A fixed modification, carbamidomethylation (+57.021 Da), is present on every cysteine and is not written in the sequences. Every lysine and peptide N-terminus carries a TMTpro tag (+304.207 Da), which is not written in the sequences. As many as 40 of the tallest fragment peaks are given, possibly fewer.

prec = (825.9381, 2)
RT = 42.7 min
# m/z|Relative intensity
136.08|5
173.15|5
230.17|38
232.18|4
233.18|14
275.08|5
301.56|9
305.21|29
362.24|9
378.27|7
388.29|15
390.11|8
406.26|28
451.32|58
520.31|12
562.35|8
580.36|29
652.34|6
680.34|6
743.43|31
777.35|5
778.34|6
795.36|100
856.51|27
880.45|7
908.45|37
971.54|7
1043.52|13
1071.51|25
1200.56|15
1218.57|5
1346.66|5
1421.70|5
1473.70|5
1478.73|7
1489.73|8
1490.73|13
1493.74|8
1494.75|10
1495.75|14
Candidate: TNCDLYEK
Estimated confidence: near certain
Runners-up: -
Modified residues: only the fixed ones | Calculated monoisotopic mass: 1649.8580 Da | Error: +2.2 ppm | Explained intensity: 73% | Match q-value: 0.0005 | From protein: Albumin (Alb, P07724) | Position in protein: 414-421 | Protein's organism: Mus musculus | Observed mass: 1649.862 Da | Order taken from the database: none
Assignments: 451.32: y1, 580.36: y2, 743.43: y3, 856.51: y4, 971.54: y5, 406.26: b1, 520.31: b2, 680.34: b3, 795.36: b4, 908.45: b5, 1071.51: b6, 1200.56: b7, 562.35: y2-H2O, 777.35: b4-H2O, 778.34: b4-NH3, 378.27: a1, 652.34: a3, 880.45: a5, 1043.52: a6, 275.08: internal-NC, 390.11: internal-NCD, 136.08: Y immonium, 305.21: intact tag

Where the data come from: The sample is from Mus musculus. The sample: material: brain. The digest was prepared with trypsin. The spectra come from Q Exactive HF, and fragmentation was by HCD.